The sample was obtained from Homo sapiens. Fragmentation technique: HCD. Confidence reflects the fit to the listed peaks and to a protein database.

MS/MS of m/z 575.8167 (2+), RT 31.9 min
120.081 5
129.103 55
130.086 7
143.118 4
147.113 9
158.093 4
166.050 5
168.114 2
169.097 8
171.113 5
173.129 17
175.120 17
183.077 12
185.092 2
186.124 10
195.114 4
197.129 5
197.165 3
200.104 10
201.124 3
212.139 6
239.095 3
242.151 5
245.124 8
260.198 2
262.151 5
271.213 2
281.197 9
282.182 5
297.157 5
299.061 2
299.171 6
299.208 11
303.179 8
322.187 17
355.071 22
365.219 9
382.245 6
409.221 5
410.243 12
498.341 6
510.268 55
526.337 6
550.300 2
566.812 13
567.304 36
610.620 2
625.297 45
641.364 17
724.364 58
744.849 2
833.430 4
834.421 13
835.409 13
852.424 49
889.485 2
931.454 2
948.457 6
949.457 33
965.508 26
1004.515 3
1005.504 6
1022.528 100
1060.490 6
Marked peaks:
| m/z | ion |
|---|---|
| 175.120 | y1 +R |
| 262.151 | y2 +S |
| 409.221 | y3 +F |
| 510.268 | y4 +T |
| 625.297 | y5 +D |
| 724.364 | y6 +V |
| 852.424 | y7 +Q |
| 965.508 | y8 +L |
| 1022.528 | y9 +G |
| 186.124 | b2 +KG |
| 299.208 | b3 +L |
| 526.337 | b5 +QV |
| 641.364 | b6 +D |
| 889.485 | b8 +TF |
| 158.093 | y1-NH3 |
| 245.124 | y2-NH3 |
| 1004.515 | y9-H2O |
| 1005.504 | y9-NH3 |
| 168.114 | b2-H2O |
| 169.097 | b2-NH3 |
| 281.197 | b3-H2O |
| 282.182 | b3-NH3 |
| 410.243 | b4-NH3 |
| 271.213 | a3 |
| 498.341 | a5 |
| 566.812 | precursor-H2O(2+) |
| 567.304 | precursor-NH3(2+) |
| 143.118 | int(GL-CO) |
| 171.113 | int(GL) |
| 242.151 | int(LQ) |
| 299.171 | int(GLQ) |
| 120.081 | imm(F) |
Assignment: KGLQVDTFSR
ID confidence: 99%
PTMs: none
Elemental formula: C50H83N15O16
Calculated monoisotopic mass: 1149.6142 Da
Mass error: +4.0 ppm
Observed mass: 1149.619 Da
Stretches of unproven order: none